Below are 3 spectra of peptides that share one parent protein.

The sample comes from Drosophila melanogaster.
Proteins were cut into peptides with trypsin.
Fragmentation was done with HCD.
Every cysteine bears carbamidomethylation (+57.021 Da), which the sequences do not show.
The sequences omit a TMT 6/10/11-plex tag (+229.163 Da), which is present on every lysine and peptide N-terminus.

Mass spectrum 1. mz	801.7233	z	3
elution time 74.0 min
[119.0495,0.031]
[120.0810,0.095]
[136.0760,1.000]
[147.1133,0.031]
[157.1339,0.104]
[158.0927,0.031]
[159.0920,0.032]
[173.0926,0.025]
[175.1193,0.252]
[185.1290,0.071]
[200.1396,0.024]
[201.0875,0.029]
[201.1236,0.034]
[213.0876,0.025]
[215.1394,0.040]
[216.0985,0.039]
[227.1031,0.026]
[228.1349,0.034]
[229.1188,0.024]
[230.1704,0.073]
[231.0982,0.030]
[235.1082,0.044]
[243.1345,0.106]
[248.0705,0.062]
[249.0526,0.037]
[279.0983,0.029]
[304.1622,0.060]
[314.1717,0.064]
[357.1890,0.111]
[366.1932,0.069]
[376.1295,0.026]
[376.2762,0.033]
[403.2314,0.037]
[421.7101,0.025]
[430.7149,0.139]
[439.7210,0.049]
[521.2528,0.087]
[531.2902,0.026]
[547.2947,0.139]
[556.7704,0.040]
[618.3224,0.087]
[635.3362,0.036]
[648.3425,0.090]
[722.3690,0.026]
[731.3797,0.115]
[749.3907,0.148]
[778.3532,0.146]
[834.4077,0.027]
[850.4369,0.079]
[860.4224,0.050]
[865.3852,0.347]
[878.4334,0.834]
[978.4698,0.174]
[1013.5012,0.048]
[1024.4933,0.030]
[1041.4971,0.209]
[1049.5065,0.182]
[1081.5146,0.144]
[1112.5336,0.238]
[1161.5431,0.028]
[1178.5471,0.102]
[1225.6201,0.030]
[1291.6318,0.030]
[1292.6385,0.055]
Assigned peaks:
175.12: y1 +R
304.16: y2 +E
403.23: y3 +V
531.29: y4 +Q
618.32: y5 +S
778.35: y6 +C
865.39: y7 +S
978.47: y8 +L
1049.51: y9 +A
1178.55: y10 +E
1291.63: y11 +L
547.29: b3 +TTD
648.34: b4 +T
749.39: b5 +T
878.43: b6 +E
1041.50: b7 +Y
1112.53: b8 +A
1225.62: b9 +L
158.09: y1-NH3
731.38: b5-H2O
860.42: b6-H2O
850.44: a6
1013.50: a7
157.13: internal AL-CO
173.09: internal EA-CO
185.13: internal AL
200.14: internal QV-CO
201.09: internal EA
201.12: internal LS
213.09: internal TE-H2O
215.14: internal LE-CO
216.10: internal SQ
228.13: internal QV
229.12: internal VE
231.10: internal TE
235.11: internal YA
243.13: internal LE
248.07: internal SC
314.17: internal ALE
376.13: internal CSQ
136.08: Imm-Y
230.17: tag ion
Proposed sequence: TTDTTEYALEALSCSQVER
Certainty: 99%

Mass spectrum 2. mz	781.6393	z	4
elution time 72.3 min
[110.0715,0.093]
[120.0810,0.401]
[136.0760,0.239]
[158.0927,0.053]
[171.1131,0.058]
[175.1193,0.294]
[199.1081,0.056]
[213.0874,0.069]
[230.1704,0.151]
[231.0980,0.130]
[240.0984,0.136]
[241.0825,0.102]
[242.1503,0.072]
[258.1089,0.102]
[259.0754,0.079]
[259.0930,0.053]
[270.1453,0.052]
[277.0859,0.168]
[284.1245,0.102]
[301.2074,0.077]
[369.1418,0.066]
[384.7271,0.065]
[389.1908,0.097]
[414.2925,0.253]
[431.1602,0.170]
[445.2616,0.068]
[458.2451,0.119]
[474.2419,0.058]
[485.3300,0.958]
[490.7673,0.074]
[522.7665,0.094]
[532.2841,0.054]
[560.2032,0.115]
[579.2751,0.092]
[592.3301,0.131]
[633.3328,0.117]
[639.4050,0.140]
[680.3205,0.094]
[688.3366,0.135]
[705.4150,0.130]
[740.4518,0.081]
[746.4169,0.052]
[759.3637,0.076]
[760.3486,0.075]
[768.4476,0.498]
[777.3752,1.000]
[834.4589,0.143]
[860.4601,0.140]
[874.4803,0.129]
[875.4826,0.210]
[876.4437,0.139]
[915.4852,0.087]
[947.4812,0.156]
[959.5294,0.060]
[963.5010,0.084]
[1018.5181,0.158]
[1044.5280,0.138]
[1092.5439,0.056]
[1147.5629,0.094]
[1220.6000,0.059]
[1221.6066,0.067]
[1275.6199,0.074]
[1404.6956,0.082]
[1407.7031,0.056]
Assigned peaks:
175.12: y1 +R
579.28: y5
680.32: y6 +T
777.38: y7 +P
389.19: y7++
876.44: y8 +V
947.48: y9 +A
474.24: y9++
1018.52: y10 +A
1147.56: y11 +E
1275.62: y12 +Q
301.21: b1 +A
414.29: b2 +I
485.33: b3 +A
639.41: b5 +PG
768.45: b6 +E
915.49: b7 +M[Oxidation]
1044.53: b8 +E
158.09: y1-NH3
759.36: y7-H2O
760.35: y7-NH3
740.45: a6
171.11: internal AV
199.11: internal PT
213.09: internal TE-H2O
231.10: internal TE
240.10: internal QE-H2O
242.15: internal LQ
258.11: internal QE
259.08: internal EM[Oxidation]-H2O
277.09: internal EM[Oxidation]
284.12: internal PGE
431.16: internal PGEM[Oxidation]
560.20: internal PGEM[Oxidation]E
120.08: Imm-F
230.17: tag ion
Proposed sequence: AIAPGEM[Oxidation]EFSVTELQQEAAVPTSSTER
Certainty: 99%

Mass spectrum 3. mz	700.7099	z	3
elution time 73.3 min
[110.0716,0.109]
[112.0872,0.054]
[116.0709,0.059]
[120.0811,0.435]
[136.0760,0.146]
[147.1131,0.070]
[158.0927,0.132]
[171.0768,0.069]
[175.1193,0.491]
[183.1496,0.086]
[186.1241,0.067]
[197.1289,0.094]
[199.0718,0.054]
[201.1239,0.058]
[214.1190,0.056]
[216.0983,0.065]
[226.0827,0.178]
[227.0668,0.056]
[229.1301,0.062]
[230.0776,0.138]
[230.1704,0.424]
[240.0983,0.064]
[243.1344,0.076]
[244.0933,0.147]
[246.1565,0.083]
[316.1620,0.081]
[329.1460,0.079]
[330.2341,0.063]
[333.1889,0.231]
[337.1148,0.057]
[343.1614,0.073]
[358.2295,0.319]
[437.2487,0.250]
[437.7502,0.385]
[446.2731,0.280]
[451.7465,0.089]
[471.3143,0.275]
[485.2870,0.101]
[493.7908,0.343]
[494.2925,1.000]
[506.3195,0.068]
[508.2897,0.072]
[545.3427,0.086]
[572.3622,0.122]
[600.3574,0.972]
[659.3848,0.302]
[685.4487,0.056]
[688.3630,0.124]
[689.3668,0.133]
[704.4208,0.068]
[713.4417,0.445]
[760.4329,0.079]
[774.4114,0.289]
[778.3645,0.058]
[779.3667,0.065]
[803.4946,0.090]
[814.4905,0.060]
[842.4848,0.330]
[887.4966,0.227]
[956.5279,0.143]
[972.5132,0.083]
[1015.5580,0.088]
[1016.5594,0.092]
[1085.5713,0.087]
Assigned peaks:
175.12: y1 +R
246.16: y2 +A
333.19: y3 +S
446.27: y4 +I
545.34: y5 +V
659.38: y6 +N
774.41: y7 +D
887.50: y8 +L
1015.56: y9 +Q
358.23: b1 +Q
471.31: b2 +L
600.36: b3 +E
713.44: b4 +L
842.48: b5 +E
956.53: b6 +N
1085.57: b7 +E
158.09: y1-NH3
229.13: y2-NH3
316.16: y3-NH3
330.23: a1
572.36: a3
685.45: a4
814.49: a5
186.12: internal NV-CO
201.12: internal IS
214.12: internal NV
216.10: internal EN-CO
226.08: internal EN-H2O
230.08: internal DN
243.13: internal LE
244.09: internal EN
329.15: internal DNV
343.16: internal LDN
112.09: Imm-R-NH3
230.17: tag ion
1016.56: y9 iso1
Proposed sequence: QLELENEQLDNVISAR
Certainty: 99%

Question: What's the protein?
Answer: NADPH:adrenodoxin oxidoreductase, mitochondrial (dare, Q9V3T9).

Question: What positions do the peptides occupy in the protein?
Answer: QLELENEQLDNVISAR (132-147), TTDTTEYALEALSCSQVER (196-214), AIAPGEMEFSVTELQQEAAVPTSSTER (298-324).

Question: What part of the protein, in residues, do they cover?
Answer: Covered residues: 62/466 (13%).